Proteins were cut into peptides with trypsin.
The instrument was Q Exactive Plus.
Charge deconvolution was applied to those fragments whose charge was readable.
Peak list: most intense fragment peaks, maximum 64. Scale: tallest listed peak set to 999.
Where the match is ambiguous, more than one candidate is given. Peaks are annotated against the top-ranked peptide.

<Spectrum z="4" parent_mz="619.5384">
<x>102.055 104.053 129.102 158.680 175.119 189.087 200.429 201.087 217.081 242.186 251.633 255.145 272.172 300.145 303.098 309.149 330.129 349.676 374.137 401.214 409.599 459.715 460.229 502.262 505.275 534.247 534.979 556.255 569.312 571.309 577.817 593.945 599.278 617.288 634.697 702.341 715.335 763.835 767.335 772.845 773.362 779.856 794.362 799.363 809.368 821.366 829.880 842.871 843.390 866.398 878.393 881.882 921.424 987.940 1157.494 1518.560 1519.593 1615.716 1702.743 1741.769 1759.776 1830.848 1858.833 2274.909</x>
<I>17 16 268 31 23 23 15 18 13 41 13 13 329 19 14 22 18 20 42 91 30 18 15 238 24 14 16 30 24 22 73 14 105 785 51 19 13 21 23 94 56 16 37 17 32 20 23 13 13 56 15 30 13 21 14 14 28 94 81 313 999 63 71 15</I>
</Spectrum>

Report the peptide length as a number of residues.
The peptide is 22 residues long.

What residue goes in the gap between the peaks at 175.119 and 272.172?
Subtraction gives 97.053, which matches the residue mass of proline (P) (97.053).

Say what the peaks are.
- b16, 1759.776
- y5, 617.288
- y2, 272.172
- b16-H2O, 1741.769
- y4, 502.262
- y5-H2O, 599.278
- b13++, 772.845
- b14, 1615.716
- y3, 401.214
- b15, 1702.743
- b17, 1858.833
- a17, 1830.848
- b2, 242.186
- y1, 175.119
- y15++, 829.880
- int DT-CO, 189.087
- y5++, 309.149
- b5, 571.309
- b13-H2O++, 763.835
- y6-H2O++, 349.676
- y15-NH3++, 821.366
- y5-H2O++, 300.145
- b6, 702.341
- int AE, 201.087
- b8++, 459.715
- int AEE, 330.129
- imm(E), 102.055
- b7-H2O, 799.363
- imm(M), 104.053
- y16-H2O++, 878.393
- y4++, 251.633
- y2-NH3, 255.145
- y8-NH3, 843.390
- b15-H2O++, 842.871
- int DT, 217.081

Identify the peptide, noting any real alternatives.
LKAEEMDTEDRPEASGVDTEPR, 98%